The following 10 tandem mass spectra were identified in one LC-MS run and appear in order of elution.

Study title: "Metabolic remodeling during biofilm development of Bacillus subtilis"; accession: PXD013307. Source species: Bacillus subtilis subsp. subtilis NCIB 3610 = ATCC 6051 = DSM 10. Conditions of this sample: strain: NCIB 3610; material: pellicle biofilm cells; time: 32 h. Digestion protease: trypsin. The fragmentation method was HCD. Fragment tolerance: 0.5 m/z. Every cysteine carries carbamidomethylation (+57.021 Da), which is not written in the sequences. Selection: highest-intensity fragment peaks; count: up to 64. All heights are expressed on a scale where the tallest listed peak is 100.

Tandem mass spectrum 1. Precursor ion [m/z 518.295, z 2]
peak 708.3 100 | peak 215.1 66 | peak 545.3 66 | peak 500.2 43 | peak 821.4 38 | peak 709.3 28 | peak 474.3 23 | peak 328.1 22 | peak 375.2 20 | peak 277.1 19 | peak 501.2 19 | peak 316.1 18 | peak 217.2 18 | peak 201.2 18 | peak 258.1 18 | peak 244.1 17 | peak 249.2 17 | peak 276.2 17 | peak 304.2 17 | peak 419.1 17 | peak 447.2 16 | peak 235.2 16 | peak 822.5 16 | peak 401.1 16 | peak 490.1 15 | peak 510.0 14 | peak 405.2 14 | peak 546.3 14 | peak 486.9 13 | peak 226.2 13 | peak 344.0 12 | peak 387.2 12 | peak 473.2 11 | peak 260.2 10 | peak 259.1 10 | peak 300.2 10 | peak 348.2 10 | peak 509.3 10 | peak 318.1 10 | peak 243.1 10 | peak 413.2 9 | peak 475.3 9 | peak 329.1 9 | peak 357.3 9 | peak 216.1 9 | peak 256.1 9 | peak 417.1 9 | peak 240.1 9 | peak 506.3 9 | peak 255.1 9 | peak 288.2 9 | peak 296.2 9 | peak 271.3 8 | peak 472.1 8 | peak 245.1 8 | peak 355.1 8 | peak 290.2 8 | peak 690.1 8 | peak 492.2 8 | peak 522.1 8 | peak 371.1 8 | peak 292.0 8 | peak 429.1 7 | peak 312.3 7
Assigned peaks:
276.2: y2 +TR
375.2: y3 +V
474.3: y4 +V
545.3: y5 +A
708.3: y6 +Y
821.4: y7 +I
215.1: b2 +DV
328.1: b3 +I
258.1: y2-H2O
473.2: b4-H2O
300.2: a3
509.3: prec-H2O^2+
475.3: y4 iso1
546.3: y5 iso1
709.3: y6 iso1
822.5: y7 iso1
Match: DVIYAVVTR
Estimated probability: 0.99
Other candidates: none
Elemental formula: C47H78N12O14; Backbone bonds with an ion: 6 of 8; From protein: UPF0750 membrane protein YqfU (yqfU, P54478); Location: 248-256; Order taken from the database: D1-V2, T8-R9

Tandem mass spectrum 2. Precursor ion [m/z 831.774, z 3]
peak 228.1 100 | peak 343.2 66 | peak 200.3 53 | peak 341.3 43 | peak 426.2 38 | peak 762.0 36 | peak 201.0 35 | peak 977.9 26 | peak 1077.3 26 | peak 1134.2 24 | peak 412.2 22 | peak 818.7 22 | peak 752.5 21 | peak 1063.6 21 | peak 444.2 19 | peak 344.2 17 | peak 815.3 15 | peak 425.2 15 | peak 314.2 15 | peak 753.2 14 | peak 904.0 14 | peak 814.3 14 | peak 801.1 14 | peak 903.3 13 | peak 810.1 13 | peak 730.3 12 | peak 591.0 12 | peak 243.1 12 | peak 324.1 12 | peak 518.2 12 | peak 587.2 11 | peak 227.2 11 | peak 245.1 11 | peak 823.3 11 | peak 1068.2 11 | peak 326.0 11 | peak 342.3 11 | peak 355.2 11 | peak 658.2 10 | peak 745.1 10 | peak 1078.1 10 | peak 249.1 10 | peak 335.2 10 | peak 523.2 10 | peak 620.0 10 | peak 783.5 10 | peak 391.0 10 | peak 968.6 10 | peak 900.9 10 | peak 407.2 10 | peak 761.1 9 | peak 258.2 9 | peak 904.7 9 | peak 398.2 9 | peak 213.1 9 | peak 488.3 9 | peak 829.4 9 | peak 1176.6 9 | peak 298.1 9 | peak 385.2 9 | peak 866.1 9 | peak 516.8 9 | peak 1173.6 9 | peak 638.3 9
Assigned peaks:
343.2: y3 +PVK
444.2: y4 +T
638.3: y6 +GH
818.7: y15^2+
1077.3: y20^2+
228.1: b2 +NI
341.3: b3 +L
412.2: b4 +A
200.3: a2
752.5: y7 or y14-H2O^2+
Match: NILAEFGLNPDHGHIINGHTPVK
Estimated probability: 0.99
Other candidates: none
Elemental formula: C112H173N33O32; Backbone bonds with an ion: 7 of 22; From protein: Fructose-1,6-bisphosphatase class 3 (fbp, Q45597); Location: 513-535; Order taken from the database: N1-I2, E5-L8, N9-N17, G18-H19, P21-K23

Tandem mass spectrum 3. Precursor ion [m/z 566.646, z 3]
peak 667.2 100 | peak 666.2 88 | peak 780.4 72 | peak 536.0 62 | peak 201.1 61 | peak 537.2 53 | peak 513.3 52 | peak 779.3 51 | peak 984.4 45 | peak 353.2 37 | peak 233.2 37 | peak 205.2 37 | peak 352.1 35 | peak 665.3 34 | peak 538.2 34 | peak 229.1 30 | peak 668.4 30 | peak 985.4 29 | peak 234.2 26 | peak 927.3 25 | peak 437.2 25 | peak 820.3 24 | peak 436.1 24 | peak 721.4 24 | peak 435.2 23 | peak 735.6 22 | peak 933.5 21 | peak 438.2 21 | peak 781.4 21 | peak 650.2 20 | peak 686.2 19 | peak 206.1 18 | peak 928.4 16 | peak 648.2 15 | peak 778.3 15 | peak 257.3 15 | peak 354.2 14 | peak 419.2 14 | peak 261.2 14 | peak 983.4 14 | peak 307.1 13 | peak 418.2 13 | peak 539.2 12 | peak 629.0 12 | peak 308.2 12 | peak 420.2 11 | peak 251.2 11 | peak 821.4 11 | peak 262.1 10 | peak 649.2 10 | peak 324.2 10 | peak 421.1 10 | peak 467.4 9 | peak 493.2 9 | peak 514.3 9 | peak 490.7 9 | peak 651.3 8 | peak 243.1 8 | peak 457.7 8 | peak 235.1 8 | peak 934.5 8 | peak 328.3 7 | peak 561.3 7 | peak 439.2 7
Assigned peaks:
513.3: y4
257.3: y4^2+
650.2: y5 +H
721.4: y6 +A
820.3: y7 +V
933.5: y8 +L
467.4: y8^2+
536.0: y9^2+ +H
629.0: y10^2+ +W
686.2: y11^2+ +N
457.7: y11^3+
735.6: y12^2+ +V
229.1: b2 +DL
328.3: b3 +V
201.1: a2
514.3: y4 iso1
651.3: y5 iso1
821.4: y7 iso1
934.5: y8 iso1
Match: DLVNWHLVAHPLQR
Estimated probability: 0.99
Other candidates: none
Elemental formula: C78H120N24O19; Backbone bonds with an ion: 9 of 13; From protein: Beta-xylosidase (xynB, P94489); Location: 44-57; Order taken from the database: D1-L2, P11-R14

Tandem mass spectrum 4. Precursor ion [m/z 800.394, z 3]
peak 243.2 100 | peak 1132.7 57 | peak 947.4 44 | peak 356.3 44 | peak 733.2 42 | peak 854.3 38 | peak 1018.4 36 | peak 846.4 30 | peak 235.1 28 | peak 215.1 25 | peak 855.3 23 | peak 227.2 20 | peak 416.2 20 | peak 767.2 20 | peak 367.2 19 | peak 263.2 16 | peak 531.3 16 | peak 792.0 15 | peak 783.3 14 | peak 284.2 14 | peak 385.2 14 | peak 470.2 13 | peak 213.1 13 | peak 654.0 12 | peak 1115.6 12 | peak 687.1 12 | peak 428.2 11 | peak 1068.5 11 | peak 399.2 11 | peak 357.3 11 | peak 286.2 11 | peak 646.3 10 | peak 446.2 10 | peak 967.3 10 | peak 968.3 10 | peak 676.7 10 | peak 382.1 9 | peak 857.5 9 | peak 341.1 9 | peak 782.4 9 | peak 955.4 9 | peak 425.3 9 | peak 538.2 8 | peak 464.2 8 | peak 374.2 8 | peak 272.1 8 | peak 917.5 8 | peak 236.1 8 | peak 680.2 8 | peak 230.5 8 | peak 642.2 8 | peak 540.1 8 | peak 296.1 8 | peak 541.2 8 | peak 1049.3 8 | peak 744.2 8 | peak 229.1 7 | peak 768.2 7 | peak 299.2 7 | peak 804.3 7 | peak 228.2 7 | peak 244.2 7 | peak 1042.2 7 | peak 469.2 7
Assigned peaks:
464.2: y4
680.2: y6 +SE
767.2: y7 +S
854.3: y8 +S
967.3: y9 +I
1068.5: y10 +T
676.7: y13^2+ +PDA
227.2: b2 +IL
804.3: b7
917.5: b8 +L
446.2: y4-H2O
768.2: y7 iso1
855.3: y8 iso1
Match: ILYANTQLMPDATISSSETGMR
Estimated probability: 0.90
Other candidates: none
Elemental formula: C101H167N27O36S2; Backbone bonds with an ion: 10 of 21; From protein: DNA integrity scanning protein DisA (disA, P37573); Location: 89-110; Order taken from the database: Y3-Q7, P10-A12, S17-E18, T19-R22

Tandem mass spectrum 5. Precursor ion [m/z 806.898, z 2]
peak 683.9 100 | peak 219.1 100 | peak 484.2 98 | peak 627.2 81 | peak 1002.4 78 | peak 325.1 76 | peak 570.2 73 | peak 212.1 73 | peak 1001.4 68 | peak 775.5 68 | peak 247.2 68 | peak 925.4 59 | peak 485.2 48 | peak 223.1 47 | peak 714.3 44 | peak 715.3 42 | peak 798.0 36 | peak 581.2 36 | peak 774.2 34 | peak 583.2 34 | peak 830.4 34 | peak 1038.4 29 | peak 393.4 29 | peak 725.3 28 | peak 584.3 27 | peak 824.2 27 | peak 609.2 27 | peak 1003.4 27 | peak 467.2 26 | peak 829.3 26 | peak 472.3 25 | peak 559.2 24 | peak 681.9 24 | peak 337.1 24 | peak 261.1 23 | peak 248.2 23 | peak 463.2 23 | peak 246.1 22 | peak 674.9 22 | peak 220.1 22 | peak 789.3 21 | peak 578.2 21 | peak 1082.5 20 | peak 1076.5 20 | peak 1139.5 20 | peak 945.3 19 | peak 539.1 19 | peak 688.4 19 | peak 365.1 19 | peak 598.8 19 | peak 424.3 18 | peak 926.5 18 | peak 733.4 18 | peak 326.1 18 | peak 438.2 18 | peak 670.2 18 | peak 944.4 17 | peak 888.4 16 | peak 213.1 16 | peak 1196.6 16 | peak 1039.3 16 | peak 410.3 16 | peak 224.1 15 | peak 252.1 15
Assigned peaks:
261.1: y2 +NK
463.2: y4 +SD
578.2: y5 +D
725.3: y6 +F
824.2: y7 +V
925.4: y8 +T
1038.4: y9 +I
681.9: y12^2+ +PNL
688.4: b6
789.3: b7 +T
888.4: b8 +V
670.2: b6-H2O
223.1: a2
798.0: prec-H2O^2+
926.5: y8 iso1
1039.3: y9 iso1
Match: SYPNLITVFDSDNK
Estimated probability: 0.90
Other candidates: none
Elemental formula: C72H109N17O25; Backbone bonds with an ion: 8 of 13; From protein: Putative major teichoic acid biosynthesis protein C (tagC, P27622); Location: 215-228; Order taken from the database: S1-Y2, P3-L5, S11-D12, N13-K14

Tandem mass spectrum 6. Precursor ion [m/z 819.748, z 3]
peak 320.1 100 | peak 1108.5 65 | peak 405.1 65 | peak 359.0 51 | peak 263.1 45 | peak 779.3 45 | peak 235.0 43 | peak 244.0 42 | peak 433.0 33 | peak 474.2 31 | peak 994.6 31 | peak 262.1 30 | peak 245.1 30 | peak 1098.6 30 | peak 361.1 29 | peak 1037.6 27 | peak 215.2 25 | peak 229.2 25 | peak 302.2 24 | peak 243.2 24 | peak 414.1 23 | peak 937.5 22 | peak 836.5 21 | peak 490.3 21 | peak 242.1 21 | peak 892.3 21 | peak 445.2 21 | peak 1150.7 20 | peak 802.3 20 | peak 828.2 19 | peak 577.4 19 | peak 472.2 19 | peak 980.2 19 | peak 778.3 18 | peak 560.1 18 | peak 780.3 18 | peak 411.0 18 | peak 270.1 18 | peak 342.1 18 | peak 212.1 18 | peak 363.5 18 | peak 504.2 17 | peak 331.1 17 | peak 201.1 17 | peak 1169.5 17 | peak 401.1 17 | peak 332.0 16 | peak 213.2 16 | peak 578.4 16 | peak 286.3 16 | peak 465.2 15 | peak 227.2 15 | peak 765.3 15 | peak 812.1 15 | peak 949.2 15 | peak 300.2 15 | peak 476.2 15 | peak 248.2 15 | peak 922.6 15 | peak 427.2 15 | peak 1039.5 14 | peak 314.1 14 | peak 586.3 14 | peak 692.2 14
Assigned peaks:
262.1: y2 +SR
476.2: y4 +IT
692.2: y6 +SE
779.3: y7 +S
892.3: y8 +I
1039.5: y9 +F
577.4: y10^2+ +N
229.2: b2 +EV
465.2: b4 +HV
490.3: b10^2+
1098.6: b21^2+
504.2: b5-H2O
201.1: a2
780.3: y7 iso1
Match: EVHVGDTLAGIDPNFISSEITSR
Estimated probability: 0.99
Other candidates: none
Elemental formula: C106H169N29O38; Backbone bonds with an ion: 10 of 22; From protein: Protein RocB (rocB, P39635); Location: 242-264; Order taken from the database: E1-V2, H3-V4, G5-G10, I11-P13, S18-E19, I20-T21, S22-R23

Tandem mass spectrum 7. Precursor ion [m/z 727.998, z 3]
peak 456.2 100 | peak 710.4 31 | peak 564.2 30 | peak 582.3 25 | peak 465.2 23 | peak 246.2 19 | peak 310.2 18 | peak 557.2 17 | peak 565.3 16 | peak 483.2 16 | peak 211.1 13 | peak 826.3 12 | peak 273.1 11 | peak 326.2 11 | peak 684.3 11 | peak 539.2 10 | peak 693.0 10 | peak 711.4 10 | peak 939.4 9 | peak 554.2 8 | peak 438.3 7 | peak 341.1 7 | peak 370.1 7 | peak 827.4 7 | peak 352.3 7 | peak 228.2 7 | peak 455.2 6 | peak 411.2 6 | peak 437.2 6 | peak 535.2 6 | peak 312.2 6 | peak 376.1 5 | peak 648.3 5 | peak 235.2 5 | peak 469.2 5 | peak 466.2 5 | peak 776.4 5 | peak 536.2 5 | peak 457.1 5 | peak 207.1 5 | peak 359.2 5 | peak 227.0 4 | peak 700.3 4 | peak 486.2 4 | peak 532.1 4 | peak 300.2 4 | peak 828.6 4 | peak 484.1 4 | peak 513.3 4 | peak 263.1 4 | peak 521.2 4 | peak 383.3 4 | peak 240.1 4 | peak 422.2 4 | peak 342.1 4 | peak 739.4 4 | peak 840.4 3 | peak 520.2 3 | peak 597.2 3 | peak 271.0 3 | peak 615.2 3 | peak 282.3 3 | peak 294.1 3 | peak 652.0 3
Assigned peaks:
376.1: y3 +NDK
539.2: y4 +Y
739.4: y6 +SI
826.3: y7 +S
939.4: y8 +I
827.4: y7 iso1
Match: GGAYYSDAACNLISSIYNDK
Estimated probability: 0.90
Other candidates: none
Elemental formula: C94H140N24O34S; Backbone bonds with an ion: 5 of 19; From protein: Probable 6-phospho-beta-glucosidase (licH, P46320); Location: 311-330; Order taken from the database: G1-L12, S15-I16, N18-K20

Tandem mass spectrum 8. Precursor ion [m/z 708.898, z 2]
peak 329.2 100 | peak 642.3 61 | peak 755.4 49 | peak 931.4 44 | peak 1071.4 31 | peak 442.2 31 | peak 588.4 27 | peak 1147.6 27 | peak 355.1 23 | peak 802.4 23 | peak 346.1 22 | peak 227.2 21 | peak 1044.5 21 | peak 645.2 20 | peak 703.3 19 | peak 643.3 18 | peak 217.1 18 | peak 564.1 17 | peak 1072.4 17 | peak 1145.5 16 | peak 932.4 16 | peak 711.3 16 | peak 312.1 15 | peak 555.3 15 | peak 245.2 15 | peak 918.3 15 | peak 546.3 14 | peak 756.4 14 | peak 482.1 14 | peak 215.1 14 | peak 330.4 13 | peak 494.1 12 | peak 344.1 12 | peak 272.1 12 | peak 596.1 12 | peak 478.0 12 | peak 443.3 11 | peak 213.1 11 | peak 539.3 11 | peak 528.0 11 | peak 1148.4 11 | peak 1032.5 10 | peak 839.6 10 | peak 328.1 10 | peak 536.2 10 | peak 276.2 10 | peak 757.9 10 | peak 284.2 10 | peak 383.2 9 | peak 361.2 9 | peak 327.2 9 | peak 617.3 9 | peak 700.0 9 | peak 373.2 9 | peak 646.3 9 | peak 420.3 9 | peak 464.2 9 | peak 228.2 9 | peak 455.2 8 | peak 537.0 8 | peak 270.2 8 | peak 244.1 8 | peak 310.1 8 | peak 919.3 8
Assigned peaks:
329.2: y3 +PGR
442.2: y4 +I
555.3: y5 +I
642.3: y6 +S
755.4: y7 +L
1032.5: y9 +NY
1147.6: y10 +D
270.2: b3 +GLV
312.1: y3-NH3
700.0: prec-H2O^2+
443.3: y4 iso1
643.3: y6 iso1
756.4: y7 iso1
1148.4: y10 iso1
Match: GLVDNYLSIIPGR
Estimated probability: 0.99
Other candidates: none
Elemental formula: C64H105N17O19; Backbone bonds with an ion: 7 of 12; From protein: Teichoic acid glycerol-phosphate primase (tagB, P27621); Location: 320-332; Order taken from the database: G1-V3, N5-Y6, P11-R13

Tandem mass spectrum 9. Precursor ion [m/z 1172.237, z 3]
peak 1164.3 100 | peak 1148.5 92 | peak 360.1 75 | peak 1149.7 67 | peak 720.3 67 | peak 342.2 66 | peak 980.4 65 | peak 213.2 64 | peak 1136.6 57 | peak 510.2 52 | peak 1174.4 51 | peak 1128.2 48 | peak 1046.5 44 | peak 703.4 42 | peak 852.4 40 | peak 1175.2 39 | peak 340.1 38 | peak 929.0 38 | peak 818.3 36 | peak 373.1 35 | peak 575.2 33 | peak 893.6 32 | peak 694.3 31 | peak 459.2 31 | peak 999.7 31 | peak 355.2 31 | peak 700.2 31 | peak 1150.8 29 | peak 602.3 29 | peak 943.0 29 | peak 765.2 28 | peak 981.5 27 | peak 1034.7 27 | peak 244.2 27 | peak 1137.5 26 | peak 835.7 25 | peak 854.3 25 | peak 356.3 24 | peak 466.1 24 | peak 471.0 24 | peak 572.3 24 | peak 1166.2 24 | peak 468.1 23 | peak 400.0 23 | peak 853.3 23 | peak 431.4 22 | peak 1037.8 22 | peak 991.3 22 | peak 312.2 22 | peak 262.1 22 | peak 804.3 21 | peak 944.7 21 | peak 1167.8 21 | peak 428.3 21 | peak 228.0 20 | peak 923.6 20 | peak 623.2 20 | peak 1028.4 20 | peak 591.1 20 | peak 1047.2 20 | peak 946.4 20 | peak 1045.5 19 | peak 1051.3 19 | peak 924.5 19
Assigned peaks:
510.2: y4
623.2: y5 +I
312.2: y5^2+
694.3: y6 +A
765.2: y7 +A
852.4: y8 +S
980.4: y10 +GA
1051.3: y11 +A
1148.5: y12 +P
1045.5: y22^2+
835.7: b16^2+
943.0: b18^2+ +DV
999.7: b19^2+ +L
228.0: y2-H2O
1166.2: prec-H2O^3+
853.3: y8 iso1
981.5: y10 iso1
1149.7: y12 iso1
Match: MGSGTDASEFADKEPFDVLVVGGGPAGASAAIYTAR
Estimated probability: 0.90
Other candidates: none
Elemental formula: C153H236N40O53S; Backbone bonds with an ion: 12 of 35; From protein: NADH dehydrogenase (ahpF, P42974); Location: 194-229; Order taken from the database: M1-E14, P15-F16, D17-V18, V20-G24, G27-A28, Y33-R36

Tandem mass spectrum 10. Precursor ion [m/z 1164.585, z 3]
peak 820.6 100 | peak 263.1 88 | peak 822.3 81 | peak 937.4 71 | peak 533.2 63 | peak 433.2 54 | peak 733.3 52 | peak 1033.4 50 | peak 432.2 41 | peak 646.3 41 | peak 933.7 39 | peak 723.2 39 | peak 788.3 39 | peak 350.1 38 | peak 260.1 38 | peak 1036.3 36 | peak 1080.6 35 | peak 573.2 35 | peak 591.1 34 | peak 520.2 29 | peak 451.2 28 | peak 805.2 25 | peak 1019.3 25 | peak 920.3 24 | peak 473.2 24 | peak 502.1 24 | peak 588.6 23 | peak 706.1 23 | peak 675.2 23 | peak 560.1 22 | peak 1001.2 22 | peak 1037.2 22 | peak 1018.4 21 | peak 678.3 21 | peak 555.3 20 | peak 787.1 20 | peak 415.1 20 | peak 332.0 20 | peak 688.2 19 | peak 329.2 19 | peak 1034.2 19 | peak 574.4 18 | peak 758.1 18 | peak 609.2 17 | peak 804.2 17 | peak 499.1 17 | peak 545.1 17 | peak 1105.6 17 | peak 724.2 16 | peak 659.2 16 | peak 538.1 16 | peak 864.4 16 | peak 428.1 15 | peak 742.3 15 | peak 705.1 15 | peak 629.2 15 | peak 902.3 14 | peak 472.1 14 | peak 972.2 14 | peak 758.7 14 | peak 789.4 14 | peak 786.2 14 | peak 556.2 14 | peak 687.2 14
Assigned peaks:
472.1: y4
678.3: b7
864.4: b8 +W
433.2: b8^2+
1105.6: b11 +AGL
646.3: b14^2+ +AGG
Match: HAGDIALWAGLAGGAESILIPEADYDM[+15.9949]HEIIAR
Estimated probability: 0.90
Other candidates: none
Elemental formula: C155H239N41O49S; Backbone bonds with an ion: 5 of 32; From protein: ATP-dependent 6-phosphofructokinase (pfkA, O34529); Location: 172-204; Order taken from the database: H1-L7, A9-L11, A12-G14, A15-E29, I30-R33